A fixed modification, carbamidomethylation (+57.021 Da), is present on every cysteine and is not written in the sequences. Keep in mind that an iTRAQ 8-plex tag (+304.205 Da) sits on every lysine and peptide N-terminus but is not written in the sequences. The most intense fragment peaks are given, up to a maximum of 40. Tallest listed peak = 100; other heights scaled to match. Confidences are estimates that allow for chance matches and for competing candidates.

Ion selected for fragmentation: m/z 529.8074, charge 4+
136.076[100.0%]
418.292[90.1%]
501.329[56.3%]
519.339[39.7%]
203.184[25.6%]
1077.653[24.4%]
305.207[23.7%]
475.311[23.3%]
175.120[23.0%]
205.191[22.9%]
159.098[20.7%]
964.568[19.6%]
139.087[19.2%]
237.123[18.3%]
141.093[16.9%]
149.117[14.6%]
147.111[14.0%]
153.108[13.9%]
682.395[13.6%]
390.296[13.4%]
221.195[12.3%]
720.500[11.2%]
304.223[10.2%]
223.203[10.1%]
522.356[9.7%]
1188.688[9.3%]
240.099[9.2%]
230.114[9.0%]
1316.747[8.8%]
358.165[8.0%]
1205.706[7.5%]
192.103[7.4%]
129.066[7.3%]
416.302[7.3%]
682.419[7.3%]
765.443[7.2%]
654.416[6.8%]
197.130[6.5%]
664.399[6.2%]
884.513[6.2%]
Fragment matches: 175.120 is y1 +R, 720.500 is y3 +LK, 964.568 is y5 +ED, 1077.653 is y6 +L, 1205.706 is y7 +Q, 418.292 is b1 +L, 519.339 is b2 +T, 682.419 is b3 +Y, 1188.688 is y7-17, 1316.747 is y8-17, 501.329 is b2-18, 664.399 is b3-18, 765.443 is b4-18, 390.296 is a1, 654.416 is a3, 230.114 is internal-TQ, 136.076 is imm(Y)
Candidate: LTYTQQLEDLKR [0.99]
Modified residues: only the fixed ones
Chemical formula: C80[13C]14H158N24[15N]2O28
Theoretical neutral mass: 2115.2149 Da
Mass error: -6.8 ppm
Backbone bonds with an ion: 8 of 11
Source protein: Myosin-7 (MYH7, A0ABI7YM36)
Position in protein: 1306-1317
Neutral mass: 2115.200 Da

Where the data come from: The analysed material came from Felis catus. Sample details: time: 7 days post-infection. The proteins had been digested by trypsin. Spectrometer: TripleTOF 5600.